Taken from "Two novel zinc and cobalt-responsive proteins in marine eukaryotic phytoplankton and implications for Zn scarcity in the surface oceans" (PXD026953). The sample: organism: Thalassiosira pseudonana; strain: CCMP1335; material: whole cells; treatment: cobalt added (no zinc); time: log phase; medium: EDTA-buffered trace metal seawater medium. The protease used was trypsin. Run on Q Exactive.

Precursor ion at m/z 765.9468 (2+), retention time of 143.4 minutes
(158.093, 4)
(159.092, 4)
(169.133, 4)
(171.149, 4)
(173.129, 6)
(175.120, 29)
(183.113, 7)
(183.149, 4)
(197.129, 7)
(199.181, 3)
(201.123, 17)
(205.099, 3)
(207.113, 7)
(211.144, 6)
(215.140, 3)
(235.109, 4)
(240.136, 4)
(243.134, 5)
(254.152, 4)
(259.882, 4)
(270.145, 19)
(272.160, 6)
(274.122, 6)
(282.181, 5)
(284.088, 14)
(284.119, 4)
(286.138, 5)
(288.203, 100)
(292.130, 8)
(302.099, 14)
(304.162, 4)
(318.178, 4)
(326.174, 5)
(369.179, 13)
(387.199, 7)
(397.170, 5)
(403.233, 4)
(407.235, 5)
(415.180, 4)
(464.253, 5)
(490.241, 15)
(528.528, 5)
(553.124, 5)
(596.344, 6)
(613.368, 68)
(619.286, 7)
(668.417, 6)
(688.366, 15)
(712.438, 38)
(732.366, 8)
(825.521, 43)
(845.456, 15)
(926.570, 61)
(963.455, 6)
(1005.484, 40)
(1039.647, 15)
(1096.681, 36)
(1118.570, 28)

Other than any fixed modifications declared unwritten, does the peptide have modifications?
No modifications to list.

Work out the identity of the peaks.
175.120	y1 +R
288.203	y2 +I
403.233	y3 +D
613.368	y5 +PL
712.438	y6 +V
825.521	y7 +L
926.570	y8 +T
1039.647	y9 +L
1096.681	y10 +G
201.123	b2 +LS
158.093	y1-NH3
596.344	y5-NH3
183.113	b2-H2O
270.145	b3-H2O
688.366	b7-H2O
173.129	a2
169.133	internal VP-CO
183.149	internal PL-CO
197.129	internal VP
205.099	internal FG
207.113	internal SF-CO
211.144	internal PL
215.140	internal LT
235.109	internal SF
254.152	internal GLT-H2O
272.160	internal GLT
274.122	internal SFG-H2O
292.130	internal SFG
326.174	internal PLD

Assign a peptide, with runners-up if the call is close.
LSSFGLTLVPLDIR - 0.99

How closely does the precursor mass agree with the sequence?
Theoretical m/z 765.9481; mass error -1.8 ppm.

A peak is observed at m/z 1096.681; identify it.
m/z 1096.681 is due to y10, that is, the last 10 residues (GLTLVPLDIR), charge 1+.

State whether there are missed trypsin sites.
Zero.